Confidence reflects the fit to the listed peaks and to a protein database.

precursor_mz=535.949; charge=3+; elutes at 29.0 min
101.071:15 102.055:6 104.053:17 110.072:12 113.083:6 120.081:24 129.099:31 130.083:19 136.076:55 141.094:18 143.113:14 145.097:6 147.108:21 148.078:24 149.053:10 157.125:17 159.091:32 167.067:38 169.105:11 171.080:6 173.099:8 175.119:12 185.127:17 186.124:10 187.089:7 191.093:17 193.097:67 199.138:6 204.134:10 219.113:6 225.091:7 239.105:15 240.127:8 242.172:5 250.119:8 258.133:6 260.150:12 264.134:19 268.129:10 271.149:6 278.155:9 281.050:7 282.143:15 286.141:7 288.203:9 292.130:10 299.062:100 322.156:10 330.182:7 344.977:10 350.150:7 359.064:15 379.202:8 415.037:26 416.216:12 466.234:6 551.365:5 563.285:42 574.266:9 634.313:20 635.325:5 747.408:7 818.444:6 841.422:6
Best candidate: (cam)-MQKEITALAPSTMK, 35%
Precursor neutral mass: 1604.825 Da
Peak identities:
101.071 15 imm(Q)
102.055 6 imm(E)
104.053 17 imm(M)
110.072 12 none
113.083 6 none
120.081 24 none
129.099 31 none
130.083 19 none
136.076 55 none
141.094 18 none
143.113 14 none
145.097 6 none
147.108 21 none
148.078 24 none
149.053 10 none
157.125 17 none
159.091 32 none
167.067 38 none
169.105 11 none
171.080 6 none
173.099 8 none
175.119 12 none
185.127 17 none
186.124 10 none
187.089 7 none
191.093 17 none
193.097 67 none
199.138 6 none
204.134 10 none
219.113 6 none
225.091 7 none
239.105 15 none
240.127 8 none
242.172 5 none
250.119 8 none
258.133 6 none
260.150 12 none
264.134 19 none
268.129 10 none
271.149 6 none
278.155 9 y(2)
281.050 7 none
282.143 15 y(5)^2
286.141 7 none
288.203 9 none
292.130 10 none
299.062 100 none
322.156 10 none
330.182 7 none
344.977 10 none
350.150 7 none
359.064 15 none
379.202 8 y(3)
415.037 26 none
416.216 12 none
466.234 6 y(4)
551.365 5 none
563.285 42 y(5)
574.266 9 b(4)
634.313 20 none
635.325 5 none
747.408 7 y(7)
818.444 6 y(8)
841.422 6 b(7)-H2O

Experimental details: The origin of the sample is Homo sapiens. The study maps the protein interaction partners of the poorly characterised human protein C3orf33. U2OS cells stably expressing C3orf33 with an N-terminal or C-terminal 3xFlag tag were used for anti-Flag affinity purification followed by mass spectrometry. Sample details: strain: U2OS; material: cells; genotype: stable expression of 3xFlag-tagged C3orf33; treatment: anti-Flag affinity purification; medium: DMEM high glucose with 10% FBS; extract: anti-Flag bead eluate (3xFlag peptide competition). Digestion protease: trypsin. Instrument for these spectra: Q Exactive.